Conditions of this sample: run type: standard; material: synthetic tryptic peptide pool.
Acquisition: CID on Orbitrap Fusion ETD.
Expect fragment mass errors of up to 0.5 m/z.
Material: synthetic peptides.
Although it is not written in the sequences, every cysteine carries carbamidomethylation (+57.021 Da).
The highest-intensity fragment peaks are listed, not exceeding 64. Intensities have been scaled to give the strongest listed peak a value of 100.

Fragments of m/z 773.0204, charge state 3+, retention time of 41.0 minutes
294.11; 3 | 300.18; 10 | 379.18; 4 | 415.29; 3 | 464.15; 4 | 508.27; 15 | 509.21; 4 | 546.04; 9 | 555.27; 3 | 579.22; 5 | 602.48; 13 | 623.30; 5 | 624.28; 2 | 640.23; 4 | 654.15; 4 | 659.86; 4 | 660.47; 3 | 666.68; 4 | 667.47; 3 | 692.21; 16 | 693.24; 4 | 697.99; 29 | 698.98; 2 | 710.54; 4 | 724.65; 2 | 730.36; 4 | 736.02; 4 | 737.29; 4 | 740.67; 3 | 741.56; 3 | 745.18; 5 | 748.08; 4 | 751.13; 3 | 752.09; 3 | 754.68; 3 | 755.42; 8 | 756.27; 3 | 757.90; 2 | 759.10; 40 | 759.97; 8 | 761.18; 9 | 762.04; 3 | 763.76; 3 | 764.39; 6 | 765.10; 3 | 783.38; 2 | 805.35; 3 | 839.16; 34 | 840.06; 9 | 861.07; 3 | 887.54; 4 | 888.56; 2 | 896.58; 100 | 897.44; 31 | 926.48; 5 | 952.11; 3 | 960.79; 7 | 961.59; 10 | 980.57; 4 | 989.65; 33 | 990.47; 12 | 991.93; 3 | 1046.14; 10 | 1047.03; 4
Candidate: EPLGEDCPSELREIIDECR
Estimated confidence: 99%
Other candidates: none in contention
Elemental formula: C94H153N27O37S2
Precursor mass error: +1.4 ppm
Explained intensity: 60%
Order taken from the database: E1-P2, G4-E5, S9-E10, R12-E13, E17-R19
Fragment ions: 379.18 is b4-H2O+; 464.15 is y3+; 508.27 is b5-H2O+; 509.21 is b5-H2O+ M+1; 546.04 is y8++; 579.22 is y4+; 602.48 is y9++; 623.30 is b6-H2O+; 624.28 is b6-H2O+ M+1; 692.21 is y5+; 693.24 is y5+ M+1; 697.99 is y17+++; 710.54 is y11++; 759.10 is y12++; 805.35 is y6+; 839.16 is y13++; 896.58 is y14++; 989.65 is y16++; 1046.14 is y17++